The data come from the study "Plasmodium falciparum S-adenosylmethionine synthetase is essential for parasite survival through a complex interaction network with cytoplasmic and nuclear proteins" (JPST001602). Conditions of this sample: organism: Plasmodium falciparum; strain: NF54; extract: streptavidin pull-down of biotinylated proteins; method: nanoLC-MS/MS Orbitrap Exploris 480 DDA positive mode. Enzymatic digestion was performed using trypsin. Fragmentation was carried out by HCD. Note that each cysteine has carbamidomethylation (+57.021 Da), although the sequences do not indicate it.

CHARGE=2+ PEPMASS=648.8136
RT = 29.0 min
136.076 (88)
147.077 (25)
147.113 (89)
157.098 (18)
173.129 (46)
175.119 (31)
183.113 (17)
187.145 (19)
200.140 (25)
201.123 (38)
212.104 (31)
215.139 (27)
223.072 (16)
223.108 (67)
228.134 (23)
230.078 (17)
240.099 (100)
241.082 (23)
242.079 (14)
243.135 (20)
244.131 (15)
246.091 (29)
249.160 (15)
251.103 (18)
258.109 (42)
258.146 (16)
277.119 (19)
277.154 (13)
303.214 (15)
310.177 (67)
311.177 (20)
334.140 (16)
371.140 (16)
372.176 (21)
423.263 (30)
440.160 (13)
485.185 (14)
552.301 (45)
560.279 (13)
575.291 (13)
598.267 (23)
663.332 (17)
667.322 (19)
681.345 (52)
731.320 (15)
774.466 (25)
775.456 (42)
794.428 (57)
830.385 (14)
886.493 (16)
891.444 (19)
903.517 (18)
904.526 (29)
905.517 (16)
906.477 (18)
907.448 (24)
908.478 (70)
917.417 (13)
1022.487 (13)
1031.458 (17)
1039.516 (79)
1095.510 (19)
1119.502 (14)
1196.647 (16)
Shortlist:
1. EQMNLEELYK	0.99
Formula: C56H89N13O20S; Precursor mass error: +4.5 ppm; Share of listed intensity explained: 56%; Cleavages seen: 8 of 9; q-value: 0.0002; Residues whose order the peaks leave open: E1-Q2
Peaks accounted for:
136.076 (88) imm. Y
147.077 (25) ?
147.113 (89) y1
157.098 (18) ?
173.129 (46) ?
175.119 (31) ?
183.113 (17) ?
187.145 (19) ?
200.140 (25) int. NL-CO
201.123 (38) ?
212.104 (31) ?
215.139 (27) int. LE-CO
223.072 (16) ?
223.108 (67) ?
228.134 (23) int. NL
230.078 (17) ?
240.099 (100) b2-H2O
241.082 (23) b2-NH3
242.079 (14) ?
243.135 (20) int. LE
244.131 (15) ?
246.091 (29) int. MN
249.160 (15) int. LY-CO
251.103 (18) ?
258.109 (42) b2
258.146 (16) ?
277.119 (19) ?
277.154 (13) int. LY
303.214 (15) ?
310.177 (67) y2
311.177 (20) ?
334.140 (16) ?
371.140 (16) b3-H2O
372.176 (21) int. LEE
423.263 (30) y3
440.160 (13) ?
485.185 (14) b4-H2O
552.301 (45) y4
560.279 (13) ?
575.291 (13) y9-H2O(2+)
598.267 (23) b5-H2O
663.332 (17) y5-H2O
667.322 (19) ?
681.345 (52) y5
731.320 (15) ?
774.466 (25) ?
775.456 (42) ?
794.428 (57) y6
830.385 (14) ?
886.493 (16) ?
891.444 (19) y7-NH3
903.517 (18) ?
904.526 (29) ?
905.517 (16) ?
906.477 (18) ?
907.448 (24) ?
908.478 (70) y7
917.417 (13) ?
1022.487 (13) y8-NH3
1031.458 (17) ?
1039.516 (79) y8
1095.510 (19) ?
1119.502 (14) ?
1196.647 (16) ?